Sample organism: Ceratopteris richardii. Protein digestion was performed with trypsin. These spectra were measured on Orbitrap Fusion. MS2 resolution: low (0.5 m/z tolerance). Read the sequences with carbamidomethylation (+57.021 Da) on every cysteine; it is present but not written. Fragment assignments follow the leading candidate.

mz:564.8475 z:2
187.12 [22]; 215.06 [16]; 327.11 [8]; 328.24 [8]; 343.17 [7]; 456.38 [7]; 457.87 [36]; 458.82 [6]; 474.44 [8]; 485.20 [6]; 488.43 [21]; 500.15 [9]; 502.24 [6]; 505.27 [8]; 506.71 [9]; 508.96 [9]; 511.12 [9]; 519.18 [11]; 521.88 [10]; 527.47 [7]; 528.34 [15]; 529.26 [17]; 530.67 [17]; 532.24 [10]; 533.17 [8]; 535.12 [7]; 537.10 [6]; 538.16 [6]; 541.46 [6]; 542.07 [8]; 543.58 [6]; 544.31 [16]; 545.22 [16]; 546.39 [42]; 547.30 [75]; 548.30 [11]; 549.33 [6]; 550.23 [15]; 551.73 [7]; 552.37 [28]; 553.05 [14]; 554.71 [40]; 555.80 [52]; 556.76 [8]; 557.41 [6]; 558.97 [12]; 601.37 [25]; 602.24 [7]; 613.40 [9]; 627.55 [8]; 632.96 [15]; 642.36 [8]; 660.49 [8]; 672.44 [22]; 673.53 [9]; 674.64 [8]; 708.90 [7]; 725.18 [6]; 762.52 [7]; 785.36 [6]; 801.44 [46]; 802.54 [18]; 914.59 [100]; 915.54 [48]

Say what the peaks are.
- y4, 488.43
- y5 +I, 601.37
- y6 +A, 672.44
- y7 +E, 801.44
- y8 +I, 914.59
- y8++, 457.87
- b2 +TL, 215.06
- b5 +IEA, 528.34
- a2, 187.12
- a6, 613.40
- precursor-H2O++, 555.80
- y5 isotope, 602.24
- y6 isotope, 673.53
- y7 isotope, 802.54
- y8 isotope, 915.54

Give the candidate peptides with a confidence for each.
  TLIEAIDLLK (very strong, 98%)

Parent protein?
Uncharacterized protein (KP509_26G007100, A0A8T2RI33), residues 582 to 591 (shared; other genes: 1).